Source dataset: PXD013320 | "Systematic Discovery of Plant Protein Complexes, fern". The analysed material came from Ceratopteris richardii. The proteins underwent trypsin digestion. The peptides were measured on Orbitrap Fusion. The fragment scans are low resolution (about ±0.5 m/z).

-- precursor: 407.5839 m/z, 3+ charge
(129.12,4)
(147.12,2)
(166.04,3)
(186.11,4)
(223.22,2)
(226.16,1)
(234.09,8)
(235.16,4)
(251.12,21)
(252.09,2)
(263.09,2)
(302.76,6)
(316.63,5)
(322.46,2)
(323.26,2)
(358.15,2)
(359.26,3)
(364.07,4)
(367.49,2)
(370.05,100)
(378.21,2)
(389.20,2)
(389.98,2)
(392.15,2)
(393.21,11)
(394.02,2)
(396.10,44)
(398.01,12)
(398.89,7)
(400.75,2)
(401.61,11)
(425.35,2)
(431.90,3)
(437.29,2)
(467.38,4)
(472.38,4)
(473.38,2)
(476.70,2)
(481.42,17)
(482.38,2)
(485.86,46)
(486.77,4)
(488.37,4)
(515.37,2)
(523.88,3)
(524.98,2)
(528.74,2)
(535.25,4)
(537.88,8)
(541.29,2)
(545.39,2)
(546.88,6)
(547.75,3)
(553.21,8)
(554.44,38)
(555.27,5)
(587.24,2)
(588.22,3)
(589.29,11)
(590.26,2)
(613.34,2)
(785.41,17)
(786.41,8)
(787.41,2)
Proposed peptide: IHGKPVTEVIK (high)
PTMs: none
Chemical formula: C56H97N15O15
Mass error: +0.8 ppm
Matched intensity: 59%
Bond coverage: 8 of 10
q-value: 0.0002
Precursor neutral mass: 1219.730 Da
Order not fixed by the main ion series: G3-K4, P5-V6
Annotated peaks: {"y10 3+": 370.05, "y9 2+": 485.86, "y10 2+": 554.44, "b2": 251.12, "y7": 785.41, "b9 2+": 481.42, "parent-H2O 3+": 401.61, "y7 2+": 393.21, "y5": 589.29, "b10 2+": 537.88, "y7 M+1": 786.41, "y4": 488.37, "y3": 359.26, "y5 M+1": 590.26}